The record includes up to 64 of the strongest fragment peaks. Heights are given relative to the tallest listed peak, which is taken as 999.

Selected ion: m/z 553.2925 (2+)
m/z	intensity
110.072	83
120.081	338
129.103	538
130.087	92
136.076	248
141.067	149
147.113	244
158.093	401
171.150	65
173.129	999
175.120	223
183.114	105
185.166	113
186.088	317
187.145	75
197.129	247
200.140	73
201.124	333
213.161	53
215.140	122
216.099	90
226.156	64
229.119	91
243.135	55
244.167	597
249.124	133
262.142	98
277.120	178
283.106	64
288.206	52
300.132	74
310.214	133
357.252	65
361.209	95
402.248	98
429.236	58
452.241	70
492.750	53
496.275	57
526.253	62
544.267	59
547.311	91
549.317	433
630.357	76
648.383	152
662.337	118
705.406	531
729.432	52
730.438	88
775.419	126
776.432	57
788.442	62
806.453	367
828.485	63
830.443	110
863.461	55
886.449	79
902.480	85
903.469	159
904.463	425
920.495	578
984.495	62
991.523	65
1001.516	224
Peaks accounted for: 920.495 -> y8, 705.406 -> y6, 549.317 -> y4, 158.093 -> a2, 806.453 -> y7, 120.081 -> imm F, 186.088 -> b2, 175.120 -> y1, 903.469 -> y8-NH3, 648.383 -> y5, 402.248 -> y3, 902.480 -> y8-H2O, 300.132 -> b3, 452.241 -> y8-NH3^2, 991.523 -> y9, 283.106 -> b3-NH3, 788.442 -> y7-H2O, 496.275 -> y9^2, 288.206 -> y2
Best candidate: NANTGVFNLR - very high
Modifications: none
Theoretical neutral mass: 1104.5676 Da
Explained intensity: 37%
Backbone bonds with an ion: 9 of 9
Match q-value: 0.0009
Measured neutral mass: 1104.570 Da
Order taken from the database: none

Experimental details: Sample conditions: organism: Pseudodiploria clivosa; material: coral nubbin (tissue with skeleton). The enzyme used for digestion was trypsin. Measurements were performed with Orbitrap Fusion Lumos as the instrument.